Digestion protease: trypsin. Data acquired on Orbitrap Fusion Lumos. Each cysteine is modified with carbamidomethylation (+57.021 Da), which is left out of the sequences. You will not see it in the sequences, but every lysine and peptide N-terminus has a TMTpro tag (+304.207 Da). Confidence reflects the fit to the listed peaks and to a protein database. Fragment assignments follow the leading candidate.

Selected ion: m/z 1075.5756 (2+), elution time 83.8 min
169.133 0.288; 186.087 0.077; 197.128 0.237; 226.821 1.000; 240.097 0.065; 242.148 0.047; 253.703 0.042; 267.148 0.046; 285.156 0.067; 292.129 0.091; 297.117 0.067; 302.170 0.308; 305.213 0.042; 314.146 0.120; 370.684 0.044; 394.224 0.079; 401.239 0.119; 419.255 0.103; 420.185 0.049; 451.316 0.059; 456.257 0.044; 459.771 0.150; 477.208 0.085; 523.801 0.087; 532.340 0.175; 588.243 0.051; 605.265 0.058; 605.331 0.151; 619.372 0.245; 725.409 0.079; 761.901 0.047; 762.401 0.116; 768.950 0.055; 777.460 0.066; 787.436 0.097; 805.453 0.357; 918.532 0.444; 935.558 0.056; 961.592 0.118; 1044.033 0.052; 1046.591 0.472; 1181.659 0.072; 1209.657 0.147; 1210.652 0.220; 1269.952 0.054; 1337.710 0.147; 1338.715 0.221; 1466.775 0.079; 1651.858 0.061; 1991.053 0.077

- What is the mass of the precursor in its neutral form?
  M = (m/z − 1.00728) × 2 = 2149.137 Da.

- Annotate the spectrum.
  285.156 [internal GQV], 302.170 [y3], 305.213 [cleaved tag], 314.146 [internal QQG], 401.239 [y4], 419.255 [b1], 420.185 [internal QYQ], 477.208 [internal YQQG], 532.340 [b2], 619.372 [b3], 777.460 [a4], 787.436 [b4-H2O], 805.453 [b4], 918.532 [b5], 1046.591 [b6], 1181.659 [a7], 1209.657 [b7], 1210.652 [b7 isotope], 1337.710 [b8], 1338.715 [b8 isotope]

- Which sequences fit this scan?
  NLSWLQYQQGQVVPVS
Est. probability: 90%
Could also be: none in contention

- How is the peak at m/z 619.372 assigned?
  The ion at m/z 619.372 is b3, corresponding to the first 3 residues (NLS), charge 1+.

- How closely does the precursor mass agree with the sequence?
  The deviation from the calculated m/z of 1075.5819 is -5.9 ppm.